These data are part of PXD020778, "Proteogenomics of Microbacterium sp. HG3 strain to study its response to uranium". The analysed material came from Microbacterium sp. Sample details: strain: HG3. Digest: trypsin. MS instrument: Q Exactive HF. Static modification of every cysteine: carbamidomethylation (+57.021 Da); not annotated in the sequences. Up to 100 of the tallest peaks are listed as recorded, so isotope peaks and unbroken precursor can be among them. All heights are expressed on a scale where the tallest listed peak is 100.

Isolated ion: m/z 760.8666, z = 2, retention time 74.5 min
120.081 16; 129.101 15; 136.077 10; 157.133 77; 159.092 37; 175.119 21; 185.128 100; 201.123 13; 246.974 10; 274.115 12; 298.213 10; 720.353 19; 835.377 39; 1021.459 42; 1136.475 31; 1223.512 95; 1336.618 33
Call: ALLSDWDEESLSR
Confidence: 99%
Chemical formula: C65H101N17O25
Calculated monoisotopic mass: 1519.7155 Da
Mass error: +2.1 ppm
Share of listed intensity explained: 78%
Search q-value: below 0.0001
Ions assigned: 175.12 y1, 720.35 y6, 835.38 y7, 1021.46 y8, 1223.51 y10, 185.13 b2, 298.21 b3, 157.13 a2, 201.12 int. LS, 159.09 imm. W